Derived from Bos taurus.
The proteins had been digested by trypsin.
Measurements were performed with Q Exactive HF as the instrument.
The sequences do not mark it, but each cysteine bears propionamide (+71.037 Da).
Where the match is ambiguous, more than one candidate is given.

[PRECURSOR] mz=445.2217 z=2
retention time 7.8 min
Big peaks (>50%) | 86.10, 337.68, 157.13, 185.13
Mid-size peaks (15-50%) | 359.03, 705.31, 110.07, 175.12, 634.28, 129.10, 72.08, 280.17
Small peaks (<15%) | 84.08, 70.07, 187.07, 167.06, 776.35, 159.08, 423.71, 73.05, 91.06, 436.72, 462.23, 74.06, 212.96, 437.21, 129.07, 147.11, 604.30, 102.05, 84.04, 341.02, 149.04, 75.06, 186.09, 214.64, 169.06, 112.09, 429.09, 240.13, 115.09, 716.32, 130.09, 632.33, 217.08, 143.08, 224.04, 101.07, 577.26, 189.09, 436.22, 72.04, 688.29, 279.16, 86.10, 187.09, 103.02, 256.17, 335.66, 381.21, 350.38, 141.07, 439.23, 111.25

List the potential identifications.
1. LAAGDNNSK | 99%

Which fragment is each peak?
imm. K-17 84.08, imm. L/I 86.10, y1-18 129.10, y1-17 130.09, y1 147.11, a2 157.13, b2 185.13, b3 256.17, parent-18^2 436.22, y4 462.23, y5 577.26, y6 634.28, y7-17 688.29, y7 705.31, y8 776.35

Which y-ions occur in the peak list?
y1, y4, y5, y6, y7 and y8.

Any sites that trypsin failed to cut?
Missed sites: 0.

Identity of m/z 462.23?
At m/z 462.23 the ion is y4, which denotes the last 4 residues (NNSK), charge 1+.